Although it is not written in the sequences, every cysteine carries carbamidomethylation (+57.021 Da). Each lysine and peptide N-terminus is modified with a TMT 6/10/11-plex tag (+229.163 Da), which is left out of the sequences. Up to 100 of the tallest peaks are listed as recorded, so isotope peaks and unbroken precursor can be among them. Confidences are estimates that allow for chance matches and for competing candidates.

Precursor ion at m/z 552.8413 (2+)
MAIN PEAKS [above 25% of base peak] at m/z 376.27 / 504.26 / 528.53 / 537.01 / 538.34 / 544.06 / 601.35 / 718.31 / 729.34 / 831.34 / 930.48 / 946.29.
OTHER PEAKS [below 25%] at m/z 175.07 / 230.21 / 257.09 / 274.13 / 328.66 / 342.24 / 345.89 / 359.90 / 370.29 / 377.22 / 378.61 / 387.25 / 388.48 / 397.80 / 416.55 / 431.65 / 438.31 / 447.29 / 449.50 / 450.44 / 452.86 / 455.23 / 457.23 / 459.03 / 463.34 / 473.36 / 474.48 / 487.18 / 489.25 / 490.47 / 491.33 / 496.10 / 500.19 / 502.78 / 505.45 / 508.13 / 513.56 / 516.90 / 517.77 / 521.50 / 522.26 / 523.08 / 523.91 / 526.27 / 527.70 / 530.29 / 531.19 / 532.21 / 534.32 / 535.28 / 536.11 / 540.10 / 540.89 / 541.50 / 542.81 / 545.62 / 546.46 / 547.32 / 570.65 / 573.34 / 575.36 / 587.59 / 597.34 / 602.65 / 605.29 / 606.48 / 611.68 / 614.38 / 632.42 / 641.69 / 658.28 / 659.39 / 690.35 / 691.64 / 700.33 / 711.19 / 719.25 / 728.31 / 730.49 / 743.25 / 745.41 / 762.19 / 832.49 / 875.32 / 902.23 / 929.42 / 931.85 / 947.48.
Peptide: FNNILVR - 99%
Formula: C48[13C]4H86N13[15N]O12
Precursor error: +2.4 ppm
From protein: Arylacetamide deacetylase (AADAC, P22760)
Protein's organism: Homo sapiens
Residues whose order the peaks leave open: none
Identified fragments: 175.07 y1, 257.09 y2-NH3, 274.13 y2, 387.25 y3, 491.33 b2, 500.19 y4, 544.06 precursor-H2O(2+), 597.34 y5-NH3, 605.29 b3, 606.48 b3 isotope, 614.38 y5, 700.33 b4-H2O, 718.31 b4, 719.25 b4 isotope, 728.31 y6, 831.34 b5, 832.49 b5 isotope, 930.48 b6

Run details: The origin of the sample is Homo sapiens. Digestion: trypsin. The instrument was Orbitrap Fusion, and the fragmentation method was CID. The fragment scans are low resolution (about ±0.5 m/z).